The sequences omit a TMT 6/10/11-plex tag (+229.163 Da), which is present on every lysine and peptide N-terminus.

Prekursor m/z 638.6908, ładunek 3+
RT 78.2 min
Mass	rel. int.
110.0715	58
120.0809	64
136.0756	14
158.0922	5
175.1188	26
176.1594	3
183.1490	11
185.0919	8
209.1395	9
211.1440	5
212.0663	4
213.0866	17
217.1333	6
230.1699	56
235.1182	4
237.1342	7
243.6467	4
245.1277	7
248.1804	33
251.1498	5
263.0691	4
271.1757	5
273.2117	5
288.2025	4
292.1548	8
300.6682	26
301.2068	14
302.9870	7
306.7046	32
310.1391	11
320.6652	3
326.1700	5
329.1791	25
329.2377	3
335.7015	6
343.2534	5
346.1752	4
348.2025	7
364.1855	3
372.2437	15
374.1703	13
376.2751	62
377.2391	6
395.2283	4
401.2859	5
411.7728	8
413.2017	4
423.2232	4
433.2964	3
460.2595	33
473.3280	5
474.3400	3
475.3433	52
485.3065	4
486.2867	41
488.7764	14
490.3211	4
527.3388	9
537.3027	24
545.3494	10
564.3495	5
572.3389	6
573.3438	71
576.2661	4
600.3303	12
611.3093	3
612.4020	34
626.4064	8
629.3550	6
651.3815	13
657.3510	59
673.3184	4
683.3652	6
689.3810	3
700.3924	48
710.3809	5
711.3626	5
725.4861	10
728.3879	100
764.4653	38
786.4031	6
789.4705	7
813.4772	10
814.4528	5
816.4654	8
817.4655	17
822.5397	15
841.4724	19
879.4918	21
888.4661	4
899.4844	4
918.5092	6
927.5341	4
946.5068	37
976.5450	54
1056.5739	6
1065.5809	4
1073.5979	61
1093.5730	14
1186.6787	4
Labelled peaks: 136.0756 immonium Y | 158.0922 y1-NH3 | 175.1188 y1 | 230.1699 whole tag | 271.1757 y2-NH3 | 273.2117 a1 | 288.2025 y2 | 301.2068 b1 | 310.1391 PPD internal | 326.1700 PDL internal | 346.1752 LSY-H2O internal | 364.1855 LSY internal | 372.2437 b2 | 401.2859 y3 | 413.2017 PDLS internal | 423.2232 LPPD internal | 486.2867 b3 | 488.7764 y8^2+ | 537.3027 y9^2+ | 564.3495 y4 | 572.3389 a4 | 576.2661 PDLSY internal | 600.3303 b4 | 629.3550 a5 | 651.3815 y5 | 657.3510 b5 | 673.3184 PPDLSY internal | 700.3924 a6 | 710.3809 b6-H2O | 711.3626 b6-NH3 | 728.3879 b6 | 764.4653 y6 | 813.4772 a7 | 841.4724 b7 | 879.4918 y7 | 976.5450 y8 | 1056.5739 y9-NH3 | 1073.5979 y9 | 1186.6787 y10
Top candidate: AANNGALPPDLSYIIR (99%)
Molecular formula: C83[13C]4H141N22[15N]O25
Mass error: -3.5 ppm
Share of listed intensity explained: 46%
Protein match: Cytochrome c1, heme protein, mitochondrial (CYC1, A0A9L0R7C9)
Taxon: Equus caballus
Observed mass: 1913.051 Da
Order taken from the database: none
Probable co-eluting peptide: TEIPFEFPLHVK (3+, m/z 639.04): 376.2751 y1 | 460.2595 b2 | 475.3433 y2 | 573.3438 b3 | 612.4020 y3 | 725.4861 y4 | 817.4655 b5 | 822.5397 y5 | 946.5068 b6 | 1093.5730 b7

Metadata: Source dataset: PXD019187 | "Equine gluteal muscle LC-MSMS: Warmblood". This one is from Equus caballus. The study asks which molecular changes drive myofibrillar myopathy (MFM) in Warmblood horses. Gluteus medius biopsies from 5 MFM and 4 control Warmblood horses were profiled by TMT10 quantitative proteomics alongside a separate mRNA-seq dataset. Cleavage enzyme: trypsin. Acquisition was done on Q Exactive HF.